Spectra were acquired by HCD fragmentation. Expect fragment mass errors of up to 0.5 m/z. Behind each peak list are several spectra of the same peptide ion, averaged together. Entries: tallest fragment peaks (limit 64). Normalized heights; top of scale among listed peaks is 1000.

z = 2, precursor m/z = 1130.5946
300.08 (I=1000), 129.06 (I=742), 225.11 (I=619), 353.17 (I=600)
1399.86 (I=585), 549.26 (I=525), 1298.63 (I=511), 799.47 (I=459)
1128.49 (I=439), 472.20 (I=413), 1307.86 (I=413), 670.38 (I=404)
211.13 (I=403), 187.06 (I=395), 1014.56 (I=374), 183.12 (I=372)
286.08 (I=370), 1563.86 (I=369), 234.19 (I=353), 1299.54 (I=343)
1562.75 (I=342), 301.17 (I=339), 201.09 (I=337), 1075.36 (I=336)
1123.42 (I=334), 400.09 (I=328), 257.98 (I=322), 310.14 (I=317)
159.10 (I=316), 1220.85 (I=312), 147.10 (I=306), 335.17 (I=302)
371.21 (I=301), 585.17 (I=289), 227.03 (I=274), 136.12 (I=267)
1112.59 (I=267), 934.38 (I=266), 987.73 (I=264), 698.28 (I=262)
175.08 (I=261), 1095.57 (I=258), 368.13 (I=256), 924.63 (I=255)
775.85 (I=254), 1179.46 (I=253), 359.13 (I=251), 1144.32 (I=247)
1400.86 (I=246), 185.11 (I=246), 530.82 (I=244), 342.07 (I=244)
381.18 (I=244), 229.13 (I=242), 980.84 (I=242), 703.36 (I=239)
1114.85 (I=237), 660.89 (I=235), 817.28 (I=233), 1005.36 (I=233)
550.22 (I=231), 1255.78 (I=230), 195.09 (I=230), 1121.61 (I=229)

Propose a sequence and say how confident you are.
GELLDGLYTGINSQHITLTSK
Confidence: near certain

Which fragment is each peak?
y1 at 147.10, y2 at 234.19, y3 at 335.17, y5 at 549.26, y7 at 799.47, y9 at 1014.56, y10 at 1128.49, y12 at 1298.63, y13 at 1399.86, y14 at 1562.75, y17^2 at 924.63, y18^2 at 980.84, b2 at 187.06, b3 at 300.08, b6 at 585.17, b7 at 698.28, y1-18 at 129.06, a2 at 159.10, a7 at 670.38, a9 at 934.38, precursor-18^2 at 1121.61, imm Y at 136.12, y5+i at 550.22, y12+i at 1299.54, y13+i at 1400.86, y14+i at 1563.86